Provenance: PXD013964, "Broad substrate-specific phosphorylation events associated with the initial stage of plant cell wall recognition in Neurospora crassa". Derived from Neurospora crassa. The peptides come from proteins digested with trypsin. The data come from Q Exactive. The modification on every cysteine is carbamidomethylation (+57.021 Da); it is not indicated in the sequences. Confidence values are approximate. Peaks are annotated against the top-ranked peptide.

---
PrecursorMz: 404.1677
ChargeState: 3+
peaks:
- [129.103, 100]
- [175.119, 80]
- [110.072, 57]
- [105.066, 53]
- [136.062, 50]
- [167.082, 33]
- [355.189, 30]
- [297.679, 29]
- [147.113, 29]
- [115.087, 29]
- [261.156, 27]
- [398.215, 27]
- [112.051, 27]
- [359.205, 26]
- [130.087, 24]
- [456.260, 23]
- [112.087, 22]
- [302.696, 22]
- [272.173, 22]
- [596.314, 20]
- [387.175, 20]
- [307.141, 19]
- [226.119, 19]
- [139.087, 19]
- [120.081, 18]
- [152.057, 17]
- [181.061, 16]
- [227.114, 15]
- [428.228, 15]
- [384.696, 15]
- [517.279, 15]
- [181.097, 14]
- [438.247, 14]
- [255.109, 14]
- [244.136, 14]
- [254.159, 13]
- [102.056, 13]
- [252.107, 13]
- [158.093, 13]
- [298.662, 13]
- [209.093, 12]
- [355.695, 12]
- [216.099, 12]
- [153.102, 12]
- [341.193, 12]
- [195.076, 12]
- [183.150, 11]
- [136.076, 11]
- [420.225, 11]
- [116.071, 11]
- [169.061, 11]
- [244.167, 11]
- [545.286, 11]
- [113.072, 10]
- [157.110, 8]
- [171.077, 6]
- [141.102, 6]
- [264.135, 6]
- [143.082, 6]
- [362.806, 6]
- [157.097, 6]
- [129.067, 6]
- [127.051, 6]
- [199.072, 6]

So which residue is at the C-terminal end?
Lysine, written K.

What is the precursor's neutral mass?
It comes to 1209.481 Da, via (m/z − 1.00728) × 3.

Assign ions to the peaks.
147.113 = y1 +K, 261.156 = y2 +N, 398.215 = y3 +H, 545.286 = y4 +F, 216.099 = b2 +SQ, 129.103 = y1-H2O, 130.087 = y1-NH3, 384.696 = y7-H3PO4 2+, 199.072 = b2-NH3, 102.056 = E immonium, 110.072 = H immonium, 120.081 = F immonium

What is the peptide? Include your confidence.
1. SQEGS(ph)PFHNK 99%

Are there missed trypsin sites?
Missed cleavages: none.

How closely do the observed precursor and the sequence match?
Using the theoretical m/z of 404.1678, one obtains an error of -0.2 ppm.